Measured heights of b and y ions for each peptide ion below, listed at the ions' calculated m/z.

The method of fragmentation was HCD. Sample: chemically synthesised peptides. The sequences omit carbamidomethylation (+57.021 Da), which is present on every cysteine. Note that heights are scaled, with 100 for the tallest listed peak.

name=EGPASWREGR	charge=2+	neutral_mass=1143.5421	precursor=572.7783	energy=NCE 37
# Peak m/z	RA	ion
175.12	21	y1
187.07	5	b2
232.14	45	y2
284.12	7	b3
352.19	3	y5++
355.16	1	b4
361.18	11	y3
395.70	4	y6++
431.22	2	y7++
479.75	20	y8++
508.26	100	y9++
517.28	2	y4
703.36	2	y5
784.37	8	b7
790.40	5	y6
861.43	3	y7
913.42	8	b8
958.49	1	y8
970.44	8	b9
//

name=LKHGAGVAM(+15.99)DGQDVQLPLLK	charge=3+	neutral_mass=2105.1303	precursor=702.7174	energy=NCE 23
# Peak m/z	RA	ion
147.11	29	y1
470.33	100	y4
498.75	57	b10++
527.26	43	b11++
583.42	43	y5
591.29	86	b12++
648.80	86	b13++
663.39	29	b7
698.34	86	b14++
711.48	71	y6
722.38	29	y13++
762.37	43	b15++
810.54	43	y7
818.91	100	b16++
923.98	29	b18++
925.57	100	y8
932.98	29	y18++
980.52	29	b19++
//

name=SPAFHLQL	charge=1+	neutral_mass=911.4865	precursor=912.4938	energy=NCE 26
# Peak m/z	RA	ion
403.20	4	b4
510.30	40	y4
540.26	52	b5
653.34	100	b6
657.37	24	y5
728.41	11	y6
781.40	67	b7
825.46	3	y7
//

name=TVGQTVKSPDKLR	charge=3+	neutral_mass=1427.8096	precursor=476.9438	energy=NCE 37
# Peak m/z	RA	ion
175.12	24	y1
201.12	33	b2
258.14	2	b3
288.20	6	y2
314.69	9	y5++
358.21	8	y6++
386.20	7	b4
416.30	51	y3
422.26	16	y7++
471.79	8	y8++
522.31	22	y9++
531.32	11	y4
586.34	3	y10++
614.85	67	y11++
628.38	65	y5
664.39	9	y12++
715.41	100	y6
843.50	78	y7
942.57	26	y8
1043.62	23	y9
//

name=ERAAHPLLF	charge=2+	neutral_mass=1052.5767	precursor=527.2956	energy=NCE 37
# Peak m/z	RA	ion
166.09	3	y1
279.17	6	y2
283.15	23	b5++
286.15	2	b2
331.67	21	b6++
388.21	15	b7++
428.23	6	b4
444.76	2	b8++
489.31	2	y4
565.28	100	b5
775.42	3	b7
//

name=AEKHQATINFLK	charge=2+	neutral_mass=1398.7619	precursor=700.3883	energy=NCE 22
# Peak m/z	RA	ion
147.11	21	y1
260.20	14	y2
329.18	24	b3
407.27	8	y3
466.24	17	b4
521.31	15	y4
536.30	72	y9++
570.79	20	b10++
594.30	27	b5
600.35	100	y10++
627.34	40	b11++
665.34	17	b6
735.44	21	y6
806.48	29	y7
879.47	10	b8
934.54	42	y8
1071.59	72	y9
//

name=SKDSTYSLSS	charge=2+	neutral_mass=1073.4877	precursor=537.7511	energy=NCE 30
# Peak m/z	RA	ion
106.05	30	y1
193.08	100	y2
216.13	16	b2
306.17	6	y3
331.16	6	b3
385.17	8	b7++
393.20	6	y4
418.19	6	b4
485.23	13	b9++
519.24	5	b5
682.30	19	b6
769.34	41	b7
882.42	43	b8
969.45	11	b9
//